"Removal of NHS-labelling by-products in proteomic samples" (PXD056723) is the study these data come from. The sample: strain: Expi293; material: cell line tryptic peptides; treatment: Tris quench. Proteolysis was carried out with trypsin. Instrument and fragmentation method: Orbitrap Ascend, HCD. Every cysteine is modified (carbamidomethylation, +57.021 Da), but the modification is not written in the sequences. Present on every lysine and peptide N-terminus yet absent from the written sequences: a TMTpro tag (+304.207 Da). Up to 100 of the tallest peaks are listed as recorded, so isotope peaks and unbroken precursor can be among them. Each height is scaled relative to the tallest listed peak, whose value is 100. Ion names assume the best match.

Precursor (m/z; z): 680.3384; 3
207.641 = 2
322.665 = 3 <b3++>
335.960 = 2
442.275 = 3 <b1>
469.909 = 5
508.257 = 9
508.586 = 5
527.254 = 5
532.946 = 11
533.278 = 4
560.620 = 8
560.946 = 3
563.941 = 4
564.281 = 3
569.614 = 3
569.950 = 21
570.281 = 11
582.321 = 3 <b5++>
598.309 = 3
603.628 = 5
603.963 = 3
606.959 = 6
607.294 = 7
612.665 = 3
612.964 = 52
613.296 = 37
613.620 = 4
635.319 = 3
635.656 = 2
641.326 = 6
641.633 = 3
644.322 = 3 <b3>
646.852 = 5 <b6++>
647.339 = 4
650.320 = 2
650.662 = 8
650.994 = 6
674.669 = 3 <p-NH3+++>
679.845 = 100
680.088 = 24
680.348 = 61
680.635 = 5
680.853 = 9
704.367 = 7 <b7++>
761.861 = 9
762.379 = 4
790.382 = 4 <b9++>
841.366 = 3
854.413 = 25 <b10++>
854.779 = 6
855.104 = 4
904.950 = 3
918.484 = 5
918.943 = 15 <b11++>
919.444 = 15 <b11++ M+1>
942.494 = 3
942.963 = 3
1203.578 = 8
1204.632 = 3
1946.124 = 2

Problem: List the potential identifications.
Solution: HSDSKEDDGQEIA
Confidence: 0.99
Alternative assignments: n/a

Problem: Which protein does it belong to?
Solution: CD276 antigen (CD276, Q5ZPR3, Homo sapiens), residues 522 to 534.

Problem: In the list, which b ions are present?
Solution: b1, b3, b5, b6, b7, b9, b10 and b11.

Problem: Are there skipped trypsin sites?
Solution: 1, after K5.

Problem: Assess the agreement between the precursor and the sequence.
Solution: Theory gives m/z 680.3440; the error is then -8.2 ppm.